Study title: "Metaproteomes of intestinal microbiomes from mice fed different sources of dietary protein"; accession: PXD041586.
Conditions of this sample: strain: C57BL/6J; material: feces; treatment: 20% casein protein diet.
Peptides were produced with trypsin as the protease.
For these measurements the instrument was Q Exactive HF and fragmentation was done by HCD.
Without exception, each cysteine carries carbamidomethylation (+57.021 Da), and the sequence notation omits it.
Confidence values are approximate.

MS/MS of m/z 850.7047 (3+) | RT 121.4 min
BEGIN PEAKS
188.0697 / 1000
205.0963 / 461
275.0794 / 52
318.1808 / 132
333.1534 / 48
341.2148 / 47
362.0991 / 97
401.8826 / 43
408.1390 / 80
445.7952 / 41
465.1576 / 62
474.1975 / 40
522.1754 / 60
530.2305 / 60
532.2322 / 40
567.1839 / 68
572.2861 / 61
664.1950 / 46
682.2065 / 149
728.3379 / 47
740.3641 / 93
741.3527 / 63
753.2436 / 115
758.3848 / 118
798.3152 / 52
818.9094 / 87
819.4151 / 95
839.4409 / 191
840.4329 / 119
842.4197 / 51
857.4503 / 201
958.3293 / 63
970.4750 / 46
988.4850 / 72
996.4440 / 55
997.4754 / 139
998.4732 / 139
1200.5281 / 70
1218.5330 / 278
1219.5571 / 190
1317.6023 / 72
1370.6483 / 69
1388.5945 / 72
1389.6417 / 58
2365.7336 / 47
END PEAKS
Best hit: FGQGTGPIVMDDVACGGYEDYLW
Confidence: 90%
Formula: C114H160N26O37S2
Bond coverage: 8 of 22
Protein: Scavenger receptor cysteine-rich domain-containing protein DMBT1 (Dmbt1, Q60997)
Termini: one end was not made by the enzyme
Assignments:
  205.0963 b2
  275.0794 internal CGG
  318.1808 y2
  333.1534 b3
  362.0991 internal MDD
  408.1390 internal YED
  465.1576 internal GYED
  474.1975 b5-NH3
  530.2305 b6-H2O
  740.3641 b8-H2O
  741.3527 b8-NH3
  758.3848 b8
  839.4409 b9-H2O
  840.4329 b9-NH3
  857.4503 b9
  970.4750 b10-H2O
  988.4850 b10
  1200.5281 b12-H2O
  1218.5330 b12
  1317.6023 b13
  1370.6483 b14-H2O